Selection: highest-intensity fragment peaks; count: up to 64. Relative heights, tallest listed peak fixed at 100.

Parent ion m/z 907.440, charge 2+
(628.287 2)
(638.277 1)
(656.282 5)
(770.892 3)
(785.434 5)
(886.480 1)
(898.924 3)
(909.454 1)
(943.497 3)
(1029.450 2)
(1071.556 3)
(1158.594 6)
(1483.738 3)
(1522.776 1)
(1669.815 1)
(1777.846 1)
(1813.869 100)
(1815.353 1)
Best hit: GSEGPDISQGTPVDEVVK
Match probability: 90%
Modified residues: none | Monoisotopic mass: 1812.8741 Da | Matched intensity: 97% | Bond coverage: 8 of 17 | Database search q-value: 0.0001 | Species: Periconia digitata | Observed mass: 1812.865 Da | Cleavage: one end was not made by the enzyme | Order not fixed by the main ion series: G1-S2, P5-I7, P12-K18
What each peak is: 628.287: a7, 638.277: b7-H2O, 656.282: b7, 770.892: y15²⁺, 785.434: y7, 886.480: y8, 898.924: p-NH3²⁺, 943.497: y9, 1029.450: b11, 1071.556: y10, 1158.594: y11, 1483.738: y14, 1522.776: y15-H2O, 1669.815: y16, 1813.869: p

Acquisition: The sample originates from Periconia digitata. Sample details: strain: Y3 (CNCM I-4278); material: mycelium. The peptides come from proteins digested with trypsin. Recorded on timsTOF Pro.